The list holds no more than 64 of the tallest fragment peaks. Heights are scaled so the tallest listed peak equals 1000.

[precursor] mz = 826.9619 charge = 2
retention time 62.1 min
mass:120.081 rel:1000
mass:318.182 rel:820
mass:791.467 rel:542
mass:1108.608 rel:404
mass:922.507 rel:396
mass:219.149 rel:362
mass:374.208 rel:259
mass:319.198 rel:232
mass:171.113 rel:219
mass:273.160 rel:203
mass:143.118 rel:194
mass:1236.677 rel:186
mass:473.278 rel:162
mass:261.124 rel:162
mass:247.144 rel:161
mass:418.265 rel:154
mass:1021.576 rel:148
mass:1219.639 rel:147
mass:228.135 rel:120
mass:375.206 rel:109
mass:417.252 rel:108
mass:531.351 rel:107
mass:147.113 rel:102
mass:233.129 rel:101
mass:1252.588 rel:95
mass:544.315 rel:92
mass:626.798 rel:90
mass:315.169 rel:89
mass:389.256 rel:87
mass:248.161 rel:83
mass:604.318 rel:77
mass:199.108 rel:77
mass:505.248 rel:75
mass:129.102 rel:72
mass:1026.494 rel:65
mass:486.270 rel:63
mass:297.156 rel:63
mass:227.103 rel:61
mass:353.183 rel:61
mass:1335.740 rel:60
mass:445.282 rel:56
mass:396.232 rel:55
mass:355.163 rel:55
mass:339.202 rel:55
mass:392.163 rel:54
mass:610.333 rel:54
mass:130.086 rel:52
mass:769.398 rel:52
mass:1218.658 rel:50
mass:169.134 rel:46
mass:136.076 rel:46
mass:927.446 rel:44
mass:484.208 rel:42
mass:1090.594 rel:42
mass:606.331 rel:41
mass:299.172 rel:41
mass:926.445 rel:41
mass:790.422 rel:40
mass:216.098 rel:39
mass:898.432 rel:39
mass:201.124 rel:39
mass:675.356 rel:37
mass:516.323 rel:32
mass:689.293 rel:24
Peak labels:
  147.113 y1
  248.161 y2
  319.198 y3
  418.265 y4
  531.351 y5
  791.467 y7
  922.507 y8
  1021.576 y9
  1108.608 y10
  1236.677 y11
  1335.740 y12
  171.113 b2
  318.182 b3
  417.252 b4
  129.102 y1-H2O
  130.086 y1-NH3
  1090.594 y10-H2O
  1218.658 y11-H2O
  1219.639 y11-NH3
  143.118 a2
  389.256 a4
  216.098 internal-QS
  219.149 internal-FV-CO
  228.135 internal-VQ
  233.129 internal-PY-CO
  247.144 internal-FV
  261.124 internal-PY
  297.156 internal-VQS-H2O
  315.169 internal-VQS
  374.208 internal-PYL
  375.206 internal-FVQ
  392.163 internal-MPY
  473.278 internal-PYLV
  505.248 internal-MPYL
  544.315 internal-PYLVA
  120.081 Imm-F
  136.076 Imm-Y
Sequence: GIFVQSVMPYLVATK
Confidence: 99%
Chemical formula: C78H125N17O20S
Precursor error: +5.1 ppm
Bonds covered: 12 of 14
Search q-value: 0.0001
Source protein: Very-long-chain 3-oxoacyl-CoA reductase (Hsd17b12, O70503)
Protein positions: 224-238
Protein's organism: Mus musculus
Stretches of unproven order: G1-I2, P9-Y10

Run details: The biological source of the sample is Mus musculus. Sample conditions: strain: GAN-KP gastric cancer cells; material: extracellular vesicles from conditioned medium. enzyme=trypsin. The experiment used Q Exactive as its mass spectrometer.